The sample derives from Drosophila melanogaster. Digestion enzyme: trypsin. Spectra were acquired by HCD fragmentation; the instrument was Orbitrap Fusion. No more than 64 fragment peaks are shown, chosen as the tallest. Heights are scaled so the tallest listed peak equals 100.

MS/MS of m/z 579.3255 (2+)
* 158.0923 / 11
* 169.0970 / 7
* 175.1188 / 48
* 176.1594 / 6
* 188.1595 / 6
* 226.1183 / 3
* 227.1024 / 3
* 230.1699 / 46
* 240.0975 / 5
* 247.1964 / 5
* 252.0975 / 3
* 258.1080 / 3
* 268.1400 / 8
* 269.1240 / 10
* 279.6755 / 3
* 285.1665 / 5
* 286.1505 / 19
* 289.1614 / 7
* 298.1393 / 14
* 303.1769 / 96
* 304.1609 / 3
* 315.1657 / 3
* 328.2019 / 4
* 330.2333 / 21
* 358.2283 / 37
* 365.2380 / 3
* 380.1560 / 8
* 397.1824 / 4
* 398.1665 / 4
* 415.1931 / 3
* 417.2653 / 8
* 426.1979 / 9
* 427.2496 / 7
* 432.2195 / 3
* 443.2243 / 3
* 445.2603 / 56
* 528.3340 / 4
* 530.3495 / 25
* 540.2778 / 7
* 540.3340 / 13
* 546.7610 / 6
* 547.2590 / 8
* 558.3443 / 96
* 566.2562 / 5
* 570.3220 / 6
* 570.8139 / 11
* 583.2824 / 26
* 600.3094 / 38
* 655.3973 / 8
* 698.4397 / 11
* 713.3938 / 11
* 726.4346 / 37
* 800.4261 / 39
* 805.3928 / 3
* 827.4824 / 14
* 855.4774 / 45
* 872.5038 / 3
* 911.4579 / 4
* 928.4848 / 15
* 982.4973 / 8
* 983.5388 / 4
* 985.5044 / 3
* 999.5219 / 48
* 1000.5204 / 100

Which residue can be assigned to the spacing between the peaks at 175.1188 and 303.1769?
Gap: 128.0581 | Match: glutamine (Q) | Residue mass: 128.0586

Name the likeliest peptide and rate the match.
[TMT6plex]-QSLPAEQR (very high)

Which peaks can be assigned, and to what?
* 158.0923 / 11 y1-NH3
* 169.0970 / 7 internal PA
* 175.1188 / 48 y1
* 176.1594 / 6 ?
* 188.1595 / 6 ?
* 226.1183 / 3 ?
* 227.1024 / 3 ?
* 230.1699 / 46 whole tag
* 240.0975 / 5 internal EQ-H2O
* 247.1964 / 5 ?
* 252.0975 / 3 ?
* 258.1080 / 3 internal EQ
* 268.1400 / 8 ?
* 269.1240 / 10 ?
* 279.6755 / 3 ?
* 285.1665 / 5 y2-H2O
* 286.1505 / 19 y2-NH3
* 289.1614 / 7 ?
* 298.1393 / 14 internal PAE
* 303.1769 / 96 y2
* 304.1609 / 3 ?
* 315.1657 / 3 ?
* 328.2019 / 4 ?
* 330.2333 / 21 a1
* 358.2283 / 37 b1
* 365.2380 / 3 ?
* 380.1560 / 8 ?
* 397.1824 / 4 ?
* 398.1665 / 4 ?
* 415.1931 / 3 y3-NH3
* 417.2653 / 8 a2
* 426.1979 / 9 internal PAEQ
* 427.2496 / 7 b2-H2O
* 432.2195 / 3 y3
* 443.2243 / 3 ?
* 445.2603 / 56 b2
* 528.3340 / 4 ?
* 530.3495 / 25 a3
* 540.2778 / 7 ?
* 540.3340 / 13 b3-H2O
* 546.7610 / 6 ?
* 547.2590 / 8 ?
* 558.3443 / 96 b3
* 566.2562 / 5 ?
* 570.3220 / 6 p-H2O²⁺
* 570.8139 / 11 p-NH3²⁺
* 583.2824 / 26 y5-NH3
* 600.3094 / 38 y5
* 655.3973 / 8 b4
* 698.4397 / 11 a5
* 713.3938 / 11 y6
* 726.4346 / 37 b5
* 800.4261 / 39 y7
* 805.3928 / 3 ?
* 827.4824 / 14 a6
* 855.4774 / 45 b6
* 872.5038 / 3 ?
* 911.4579 / 4 ?
* 928.4848 / 15 ?
* 982.4973 / 8 ?
* 983.5388 / 4 b7
* 985.5044 / 3 ?
* 999.5219 / 48 ?
* 1000.5204 / 100 ?

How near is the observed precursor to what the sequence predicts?
Against the calculated m/z of 579.3274, the error is -3.3 ppm.